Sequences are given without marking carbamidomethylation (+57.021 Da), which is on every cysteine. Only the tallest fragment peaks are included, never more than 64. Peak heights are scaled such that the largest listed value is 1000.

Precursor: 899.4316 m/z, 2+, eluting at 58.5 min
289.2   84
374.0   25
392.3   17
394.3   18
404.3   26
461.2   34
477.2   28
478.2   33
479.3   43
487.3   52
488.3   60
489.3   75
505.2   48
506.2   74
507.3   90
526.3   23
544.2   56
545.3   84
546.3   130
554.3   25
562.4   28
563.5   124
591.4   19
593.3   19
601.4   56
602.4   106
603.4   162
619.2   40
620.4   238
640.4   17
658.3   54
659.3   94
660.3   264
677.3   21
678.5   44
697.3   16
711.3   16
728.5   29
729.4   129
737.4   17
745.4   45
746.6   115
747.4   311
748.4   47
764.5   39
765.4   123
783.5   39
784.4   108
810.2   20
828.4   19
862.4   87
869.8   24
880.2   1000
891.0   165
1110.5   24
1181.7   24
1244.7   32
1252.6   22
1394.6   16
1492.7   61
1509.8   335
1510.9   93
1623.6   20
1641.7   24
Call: RGPGGESGGAAAAAAAAADGGR
Confidence: very likely, 90%
Other possibilities: n/a
Modified residues: none
Chemical formula: C70H116N28O28
Monoisotopic mass: 1796.8514 Da
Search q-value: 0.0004
Protein's organism: Trichonephila clavipes
Precursor neutral mass: 1796.849 Da
Order not shown by the fragments: G2-E6, S7-A14, G20-R22
What each peak is:
- 289.2: y3
- 404.3: y4
- 526.3: a6
- 546.3: y6
- 554.3: b6
- 678.5: y17-H2O^2
- 737.4: b9-H2O
- 746.6: b19-H2O^2
- 1110.5: b14
- 1181.7: b15
- 1244.7: y16
- 1252.6: b16
- 1394.6: b18
- 1492.7: b19-NH3
- 1509.8: b19
- 1510.9: b19 isotope
- 1641.7: y21

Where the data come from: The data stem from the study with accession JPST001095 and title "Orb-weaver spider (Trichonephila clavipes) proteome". The sample was taken from Trichonephila clavipes. Proteins were subjected to digestion with trypsin. Analysis was carried out on LTQ Orbitrap. Low-resolution MS/MS; allow 0.5 m/z on fragment masses.